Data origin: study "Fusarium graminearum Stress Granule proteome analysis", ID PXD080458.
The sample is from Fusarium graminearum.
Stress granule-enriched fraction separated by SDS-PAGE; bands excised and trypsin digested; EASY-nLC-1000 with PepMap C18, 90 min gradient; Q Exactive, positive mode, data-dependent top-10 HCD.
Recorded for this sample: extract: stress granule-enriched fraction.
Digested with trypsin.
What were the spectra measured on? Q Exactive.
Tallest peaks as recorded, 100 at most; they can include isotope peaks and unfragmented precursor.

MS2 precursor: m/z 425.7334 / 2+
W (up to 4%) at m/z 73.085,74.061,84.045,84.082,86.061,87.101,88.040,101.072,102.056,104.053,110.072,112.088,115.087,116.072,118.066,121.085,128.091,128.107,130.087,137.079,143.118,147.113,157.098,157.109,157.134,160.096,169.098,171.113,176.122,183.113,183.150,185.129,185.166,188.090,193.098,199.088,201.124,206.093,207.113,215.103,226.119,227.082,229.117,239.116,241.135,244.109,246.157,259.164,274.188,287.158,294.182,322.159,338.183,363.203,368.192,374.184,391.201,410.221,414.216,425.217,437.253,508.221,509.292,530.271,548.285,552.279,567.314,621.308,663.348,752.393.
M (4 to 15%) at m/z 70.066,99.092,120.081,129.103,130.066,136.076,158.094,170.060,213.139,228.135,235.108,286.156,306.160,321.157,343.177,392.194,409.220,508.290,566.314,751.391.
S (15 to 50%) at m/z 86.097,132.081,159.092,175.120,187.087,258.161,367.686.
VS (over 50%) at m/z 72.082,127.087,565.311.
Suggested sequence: VWGVAYR (0.99)
Formula: C41H59N11O9
Precursor error: +3.0 ppm
Explained intensity: 61%
Bonds covered: 6 of 6
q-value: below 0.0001
Protein match: glutathione-specific gamma-glutamylcyclotransferase (FUG_LOCUS431819, A0A4V6J9L6)
Residues: 101-107
Organism: Gibberella zeae
Order not shown by the fragments: none
Ion assignments: 565.31: y(5), 72.08: imm. V, 258.16: a(2), 159.09: imm. W, 175.12: y(1), 367.69: y(6)-NH3++, 751.39: y(6), 566.31: y(5) 13C, 136.08: imm. Y, 409.22: y(3), 286.16: b(2), 321.16: y(2)-NH3, 508.29: y(4), 392.19: y(3)-NH3, 228.14: GVA internal, 129.10: GV-CO internal, 158.09: y(1)-NH3, 235.11: AY internal, 343.18: b(3), 548.29: y(5)-NH3, 244.11: WG internal, 207.11: AY-CO internal, 157.10: GV internal, 338.18: y(2), 752.39: y(6) 13C, 259.16: a(2) 13C, 112.09: imm. R-NH3, 73.09: imm. V 13C, 143.12: VA-CO internal, 567.31: y(5) 13C2, 160.10: imm. W 13C, 137.08: imm. Y 13C, 157.11: y(1)-H2O, 410.22: y(3) 13C, 287.16: b(2) 13C, 391.20: GVAY internal, 414.22: WGVA internal, 176.12: y(1) 13C, 171.11: VA internal, 509.29: y(4) 13C, 322.16: y(2)-NH3 13C